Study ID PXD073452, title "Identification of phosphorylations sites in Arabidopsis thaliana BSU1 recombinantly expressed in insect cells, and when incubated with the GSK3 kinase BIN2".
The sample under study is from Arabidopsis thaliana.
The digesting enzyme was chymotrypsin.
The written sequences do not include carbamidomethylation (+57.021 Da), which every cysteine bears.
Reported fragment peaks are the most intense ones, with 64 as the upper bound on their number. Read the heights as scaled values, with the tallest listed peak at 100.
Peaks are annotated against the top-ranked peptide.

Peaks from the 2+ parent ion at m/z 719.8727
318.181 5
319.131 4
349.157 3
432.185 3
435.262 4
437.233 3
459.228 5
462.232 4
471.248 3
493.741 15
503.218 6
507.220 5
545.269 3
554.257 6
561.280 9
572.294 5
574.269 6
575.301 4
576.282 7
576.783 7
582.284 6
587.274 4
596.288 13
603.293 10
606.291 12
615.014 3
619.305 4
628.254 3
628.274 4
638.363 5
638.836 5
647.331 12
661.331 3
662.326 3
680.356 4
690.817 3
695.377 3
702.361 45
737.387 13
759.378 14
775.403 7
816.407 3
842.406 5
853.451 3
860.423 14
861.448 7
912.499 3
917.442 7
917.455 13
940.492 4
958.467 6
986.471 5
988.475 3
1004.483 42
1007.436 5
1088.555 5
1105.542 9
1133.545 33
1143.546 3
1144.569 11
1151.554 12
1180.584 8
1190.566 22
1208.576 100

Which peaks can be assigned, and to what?
ion	m/z
b12	1208.576
b6	702.361
b10	1004.483
b11-H2O	1133.545
b12-H2O	1190.566
b10-H2O++	493.741
b8	860.423
b7	759.378
b9	917.455
y8	737.387
b12-NH3++	596.288
b11	1151.554
b12-CH4SO	1144.569
b5	603.293
a12	1180.584
b11++ isotope	576.783
b11++	576.282
b6-CH4SO	638.363
b9++	459.228
b8-H2O	842.406
b10-H2O	986.471
int. FGI	318.181
b10-CH4SO	940.492
y4	435.262
y7	680.356
a5	575.301
b9-CH4SO	853.451
b13++	661.331

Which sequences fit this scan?
M(ox)AERVVGTGSFGIV
Assignment confidence: near certain, 99%

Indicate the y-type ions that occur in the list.
y4, y7 and y8.